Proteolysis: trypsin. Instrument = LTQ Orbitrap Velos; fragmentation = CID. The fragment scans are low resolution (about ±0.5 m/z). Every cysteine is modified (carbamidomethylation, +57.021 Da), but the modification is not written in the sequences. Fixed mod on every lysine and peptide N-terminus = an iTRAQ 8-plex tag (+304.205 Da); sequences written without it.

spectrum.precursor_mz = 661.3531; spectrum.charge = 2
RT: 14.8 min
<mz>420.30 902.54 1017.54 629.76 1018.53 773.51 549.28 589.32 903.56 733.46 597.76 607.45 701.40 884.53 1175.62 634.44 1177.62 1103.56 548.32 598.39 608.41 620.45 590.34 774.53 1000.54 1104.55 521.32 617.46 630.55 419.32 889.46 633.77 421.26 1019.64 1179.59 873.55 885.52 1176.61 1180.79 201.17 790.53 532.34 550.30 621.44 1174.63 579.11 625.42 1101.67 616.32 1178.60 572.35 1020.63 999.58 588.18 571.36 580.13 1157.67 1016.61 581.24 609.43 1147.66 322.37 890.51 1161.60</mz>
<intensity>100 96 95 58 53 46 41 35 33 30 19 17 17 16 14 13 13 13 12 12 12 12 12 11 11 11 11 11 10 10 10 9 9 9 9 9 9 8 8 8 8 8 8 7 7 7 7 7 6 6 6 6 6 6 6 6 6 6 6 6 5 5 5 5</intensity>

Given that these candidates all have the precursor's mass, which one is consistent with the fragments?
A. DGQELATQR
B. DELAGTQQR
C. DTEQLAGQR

Answer: B
The b and y ion matches total 5 for A, 10 for B and 5 for C.

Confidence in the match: 0.98
Peak assignments:
420.30,b1
421.26,b1 M+1
521.32,a2
532.34,y4
549.28,b2
550.30,b2 M+1
571.36,y5-18
572.35,y5-17
589.32,y5
590.34,y5 M+1
634.44,a3
733.46,b4
773.51,y7
774.53,y7 M+1
790.53,b5
873.55,b6-18
884.53,y8-18
902.54,y8
903.56,y8 M+1
1147.66,b8